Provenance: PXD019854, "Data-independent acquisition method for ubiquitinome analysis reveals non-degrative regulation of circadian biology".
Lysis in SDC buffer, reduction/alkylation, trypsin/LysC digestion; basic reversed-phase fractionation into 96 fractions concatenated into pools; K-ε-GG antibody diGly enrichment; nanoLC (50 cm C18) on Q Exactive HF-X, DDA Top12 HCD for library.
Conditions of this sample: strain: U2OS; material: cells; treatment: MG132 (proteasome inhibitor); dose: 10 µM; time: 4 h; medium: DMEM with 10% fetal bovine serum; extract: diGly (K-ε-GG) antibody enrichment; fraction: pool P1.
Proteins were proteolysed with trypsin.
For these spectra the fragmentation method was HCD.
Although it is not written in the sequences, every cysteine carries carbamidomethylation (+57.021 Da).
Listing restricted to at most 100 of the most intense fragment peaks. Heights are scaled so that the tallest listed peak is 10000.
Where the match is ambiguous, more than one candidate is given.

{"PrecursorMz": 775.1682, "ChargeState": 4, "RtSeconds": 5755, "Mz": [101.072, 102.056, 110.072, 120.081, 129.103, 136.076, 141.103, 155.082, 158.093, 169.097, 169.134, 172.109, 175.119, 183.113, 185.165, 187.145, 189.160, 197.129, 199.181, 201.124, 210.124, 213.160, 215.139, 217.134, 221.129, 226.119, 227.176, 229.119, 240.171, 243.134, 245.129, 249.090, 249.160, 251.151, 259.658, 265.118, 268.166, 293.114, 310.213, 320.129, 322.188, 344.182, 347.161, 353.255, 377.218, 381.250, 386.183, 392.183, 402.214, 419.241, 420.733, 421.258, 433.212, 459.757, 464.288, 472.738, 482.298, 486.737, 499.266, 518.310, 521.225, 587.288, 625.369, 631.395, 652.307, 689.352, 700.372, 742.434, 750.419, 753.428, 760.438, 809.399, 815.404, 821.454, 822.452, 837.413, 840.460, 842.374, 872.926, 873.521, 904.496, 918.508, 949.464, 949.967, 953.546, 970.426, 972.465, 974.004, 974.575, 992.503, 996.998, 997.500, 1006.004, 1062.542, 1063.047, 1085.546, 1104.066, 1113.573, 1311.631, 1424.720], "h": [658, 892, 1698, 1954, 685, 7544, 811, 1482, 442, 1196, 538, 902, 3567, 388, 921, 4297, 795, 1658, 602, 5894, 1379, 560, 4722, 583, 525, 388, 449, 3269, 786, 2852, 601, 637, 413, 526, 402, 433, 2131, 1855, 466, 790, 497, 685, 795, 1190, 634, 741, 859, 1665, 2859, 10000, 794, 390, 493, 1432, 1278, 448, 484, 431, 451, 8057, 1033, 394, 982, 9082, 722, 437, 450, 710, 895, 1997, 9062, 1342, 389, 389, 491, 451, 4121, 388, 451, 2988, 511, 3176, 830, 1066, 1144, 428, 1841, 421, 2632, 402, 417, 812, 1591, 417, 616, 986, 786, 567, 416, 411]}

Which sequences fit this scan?
- DLYEPSHGAK[GG]VLTM[Oxidation]APGLITLEIVPFR [99%]

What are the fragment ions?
{"Imm-E": 102.06, "Imm-H": 110.07, "Imm-F": 120.08, "Imm-Y": 136.08, "int(AP-CO)": 141.10, "int(PG)": 155.08, "y1-NH3": 158.09, "int(AP)": 169.10, "int(VP-CO)": 169.13, "y1": 175.12, "int(VL-CO)": 185.17, "int(LT-CO)": 187.15, "int(VP)": 197.13, "int(LI-CO)": 199.18, "a2": 201.12, "y3(2+)": 210.12, "int(VL)": 213.16, "int(LT)": 215.14, "int(PF-CO)": 217.13, "int(APG)": 226.12, "int(LI)": 227.18, "b2": 229.12, "int(LE)": 243.13, "int(PF)": 245.13, "int(TM[Oxidation])": 249.09, "y4(2+)": 259.66, "int(YE-CO)": 265.12, "int(PGL)": 268.17, "int(YE)": 293.11, "int(IVP)": 310.21, "int(TM[Oxidation]A)": 320.13, "y2": 322.19, "int(TLE)": 344.18, "int(PGLI)": 381.25, "b3": 392.18, "y3-NH3": 402.21, "y3": 419.24, "int(LTM[Oxidation]A)": 433.21, "int(PGLIT)": 482.30, "y4": 518.31, "b4": 521.23, "y5": 631.40, "y6-H2O": 742.43, "y6": 760.44, "b7": 842.37, "y7": 873.52, "b17(2+)": 949.46, "b17(2+) 13C": 949.97, "b9": 970.43, "y8": 974.58, "b18-H2O(2+)": 997.00, "b18-H2O(2+) 13C": 997.50, "b18(2+)": 1006.00, "b19(2+)": 1062.54, "b19(2+) 13C": 1063.05, "b20-H2O(2+)": 1104.07, "b11": 1311.63, "b12": 1424.72}

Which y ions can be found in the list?
y1, y2, y3, y4, y5, y6, y7 and y8.

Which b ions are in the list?
b2, b3, b4, b7, b9, b11, b12, b17, b18 and b19.

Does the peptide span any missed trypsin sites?
Missed cleavages: none.